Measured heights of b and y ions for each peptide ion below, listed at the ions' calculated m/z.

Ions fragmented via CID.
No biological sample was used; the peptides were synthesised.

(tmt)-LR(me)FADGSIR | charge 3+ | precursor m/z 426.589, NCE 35
144.605 13 y2^2
175.119 9 y1
188.121 7 y3^2
257.189 8 b2^2
288.203 9 y2
309.664 15 y6^2
330.723 15 b3^2
343.254 2 b1
366.242 4 b4^2
375.235 14 y3
383.198 4 y7^2
423.755 100 b5^2
432.257 42 y4
452.266 3 b6^2
468.257 16 y8^2
495.782 15 b7^2
513.371 3 b2
547.283 32 y5
552.324 33 b8^2
618.321 4 y6
731.477 2 b4
765.389 2 y7
935.506 7 y8
990.557 2 b7

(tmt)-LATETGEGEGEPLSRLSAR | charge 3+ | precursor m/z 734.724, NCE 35
246.156 1 y2
301.690 1 y5^2
333.188 4 y3
343.254 14 b1
345.206 3 y6^2
414.291 15 b2
446.272 9 y4
450.275 100 y8^2
514.796 2 y9^2
515.339 12 b3
543.307 57 y10^2
602.373 1 y5
607.828 2 y11^2
636.339 51 y12^2
644.382 37 b4
689.405 3 y6
700.860 4 y13^2
745.429 14 b5
779.895 33 y15^2
802.451 17 b6
844.416 8 y16^2
878.949 6 b15^2
894.940 25 y17^2
899.542 11 y8
930.458 63 y18^2
931.493 60 b7
935.491 6 b16^2
979.007 19 b17^2
988.515 18 b8
1014.526 40 b18^2
1085.606 3 y10
1117.557 27 b9
1174.579 6 b10
1271.670 2 y12
1303.621 26 b11

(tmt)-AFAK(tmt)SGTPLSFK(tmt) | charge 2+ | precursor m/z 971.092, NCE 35
301.207 5 b1
376.276 21 y1
448.276 10 b2
510.816 1 b6^2
519.313 9 b3
523.344 18 y2
561.340 5 b7^2
609.866 2 b8^2
610.376 29 y3
666.408 6 b9^2
709.924 8 b10^2
711.940 10 y9^2
723.460 3 y4
747.458 13 y10^2
783.458 4 b11^2
820.513 100 y5
876.571 40 b4
921.561 10 y6
978.582 16 y7
1020.624 13 b6
1065.614 41 y8
1121.672 45 b7
1331.809 18 b9
1418.841 11 b10
1422.872 11 y9
1493.909 9 y10
1565.909 10 b11
1640.978 8 y11

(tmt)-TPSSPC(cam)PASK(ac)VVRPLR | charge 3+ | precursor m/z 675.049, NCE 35
288.203 1 y2
331.218 12 b1
385.256 6 y3
498.819 1 y8^2
515.303 2 b3
541.357 1 y4
582.864 4 y10^2
602.335 10 b4
640.425 3 y5
642.826 14 b10^2
662.880 4 y11^2
699.387 1 b5
711.406 10 y12^2
739.494 2 y6
754.922 2 y13^2
798.438 4 y14^2
819.945 10 b13^2
846.964 100 y15^2
859.418 8 b6
868.472 2 b14^2
909.599 1 y7
925.014 22 b15^2
1027.508 2 b8
1114.540 2 b9

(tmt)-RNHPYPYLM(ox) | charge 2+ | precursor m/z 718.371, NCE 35
279.137 4 y2
386.271 3 b1
442.201 2 y3
449.248 10 b5^2
497.775 5 b6^2
500.314 5 b2
525.739 1 y8^2
539.253 26 y4
579.306 36 b7^2
635.848 100 b8^2
637.373 27 b3
702.317 6 y5
799.370 13 y6
897.489 36 b5
936.428 2 y7
994.542 1 b6
1050.471 2 y8
1157.605 2 b7
1270.689 3 b8

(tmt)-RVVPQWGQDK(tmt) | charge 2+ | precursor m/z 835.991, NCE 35
376.276 62 y1
386.271 10 b1
485.340 6 b2
491.303 4 y2
584.408 21 b3
590.843 2 b8^2
619.361 2 y3
648.357 37 b9^2
676.383 9 y4
681.461 1 b4
809.519 10 b5
862.462 9 y5
990.521 1 y6
995.599 6 b6
1052.620 3 b7
1087.573 40 y7
1180.679 4 b8
1186.642 6 y8
1285.710 9 y9
1295.706 100 b9

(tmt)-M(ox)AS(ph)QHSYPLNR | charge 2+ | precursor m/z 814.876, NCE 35
289.162 4 y2
331.685 5 y5^2
375.201 5 y6^2
377.206 13 b1
402.246 3 y3
440.683 3 b5^2
443.730 2 y7^2
448.243 12 b2
484.199 3 b6^2
499.299 100 y4
507.759 2 y8^2
565.731 5 b7^2
591.259 3 y9^2
614.257 3 b8^2
615.241 6 b3
626.777 12 y10^2
662.362 41 y5
670.799 8 b9^2
727.820 12 b10^2
743.300 32 b4
749.394 37 y6
880.359 14 b5
886.453 17 y7
967.391 5 b6
1014.512 52 y8
1130.454 25 b7
1181.510 9 y9
1252.547 6 y10
1340.591 4 b9
1454.634 8 b10

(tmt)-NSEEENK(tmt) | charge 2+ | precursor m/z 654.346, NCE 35
344.213 50 b1
374.706 2 y4^2
376.276 40 y1
431.245 24 b2
439.227 2 y5^2
482.743 8 y6^2
490.319 100 y2
560.288 84 b3
619.361 97 y3
689.330 80 b4
748.404 95 y4
818.373 97 b5
877.446 35 y5
932.416 41 b6
964.478 77 y6

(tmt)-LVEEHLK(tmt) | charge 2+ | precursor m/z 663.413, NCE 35
343.254 59 b1
376.276 100 y1
419.237 2 b5^2
442.323 30 b2
475.779 12 b6^2
489.360 73 y2
492.290 9 y6^2
571.365 72 b3
626.419 87 y3
700.408 71 b4
755.461 50 y4
837.467 58 b5
884.504 53 y5
950.551 57 b6
983.572 65 y6

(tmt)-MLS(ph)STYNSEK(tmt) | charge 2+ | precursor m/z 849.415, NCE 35
361.211 30 b1
376.276 48 y1
474.295 32 b2
505.318 12 y2
529.272 1 y7^2
592.350 22 y3
612.771 2 y8^2
641.293 3 b3
669.313 2 y9^2
706.393 28 y4
728.325 5 b4
829.373 13 b5
869.457 23 y5
970.504 18 y6
992.436 4 b6
1057.536 100 y7
1106.479 8 b7
1193.511 2 b8
1224.535 26 y8
1322.554 9 b9
1337.619 11 y9

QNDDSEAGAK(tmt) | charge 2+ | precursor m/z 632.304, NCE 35
243.109 3 b2
358.136 3 b3
376.276 67 y1
447.313 22 y2
453.740 2 y7^2
473.163 6 b4
504.334 100 y3
511.254 1 y8^2
560.195 7 b5
568.275 5 y9^2
575.371 64 y4
689.237 8 b6
704.414 17 y5
760.274 9 b7
791.446 18 y6
817.296 3 b8
888.333 9 b9
906.473 7 y7
1021.500 10 y8

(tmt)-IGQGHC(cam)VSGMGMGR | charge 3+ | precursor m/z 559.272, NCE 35
175.119 3 y1
232.140 6 y2
343.254 2 b1
348.152 17 y7^2
361.711 45 b5^2
363.181 4 y3
400.276 3 b2
420.202 15 y4
441.726 100 b6^2
477.701 20 y9^2
491.261 26 b7^2
528.334 18 b3
534.777 23 b8^2
546.231 13 y10^2
551.243 18 y5
563.287 4 b9^2
574.742 3 y11^2
585.356 30 b4
608.264 33 y6
628.807 4 b10^2
657.318 12 b11^2
667.282 3 y13^2
695.296 93 y7
722.415 28 b5
751.349 4 b13^2
794.365 51 y8
954.395 29 y9
981.514 2 b7

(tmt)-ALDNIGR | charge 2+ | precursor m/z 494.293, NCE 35
175.119 8 y1
230.137 9 y4^2
232.140 2 y2
301.207 7 b1
345.224 3 y3
414.291 6 b2
459.267 100 y4
529.318 97 b3
574.294 5 y5
643.361 18 b4
687.378 9 y6
756.445 19 b5
813.467 19 b6

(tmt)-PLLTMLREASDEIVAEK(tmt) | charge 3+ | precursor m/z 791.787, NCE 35
376.276 20 y1
440.307 5 b2
505.318 12 y2
516.792 1 y7^2
527.836 6 b7^2
553.391 7 b3
576.355 21 y3
592.357 5 b8^2
627.876 2 b9^2
654.439 6 b4
660.348 3 y10^2
671.392 4 b10^2
675.424 20 y4
728.905 100 b11^2
738.399 7 y11^2
785.479 2 b5
793.427 3 b12^2
794.941 1 y12^2
849.969 14 b13^2
860.461 5 y13^2
898.563 7 b6
899.503 27 b14^2
910.985 4 y14^2
917.551 31 y6
935.021 7 b15^2
967.527 10 y15^2
999.543 16 b16^2
1024.069 3 y16^2
1032.578 2 y7
1119.609 3 y8
1183.707 1 b8
1190.647 2 y9
1319.689 2 y10
1341.776 1 b10
1585.846 1 b12